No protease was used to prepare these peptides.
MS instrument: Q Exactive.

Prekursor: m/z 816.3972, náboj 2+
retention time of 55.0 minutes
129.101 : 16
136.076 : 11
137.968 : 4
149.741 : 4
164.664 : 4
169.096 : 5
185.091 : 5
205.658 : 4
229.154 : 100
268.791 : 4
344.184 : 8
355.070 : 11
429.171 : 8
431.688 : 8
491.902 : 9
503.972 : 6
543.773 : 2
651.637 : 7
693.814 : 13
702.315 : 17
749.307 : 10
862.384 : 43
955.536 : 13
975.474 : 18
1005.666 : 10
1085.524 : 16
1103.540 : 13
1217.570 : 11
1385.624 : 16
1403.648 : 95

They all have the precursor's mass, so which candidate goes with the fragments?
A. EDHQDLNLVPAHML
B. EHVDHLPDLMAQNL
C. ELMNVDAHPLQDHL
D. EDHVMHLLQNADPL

D, sequence EDHVMHLLQNADPL.

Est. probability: 99%
Fragment matches: 229.154 -> y2, 344.184 -> y3, 429.171 -> int. QNAD, 693.814 -> b12-17^2, 702.315 -> b12^2, 749.307 -> b6, 862.384 -> b7, 975.474 -> b8, 1085.524 -> b9-18, 1103.540 -> b9, 1217.570 -> b10, 1385.624 -> b12-18, 1403.648 -> b12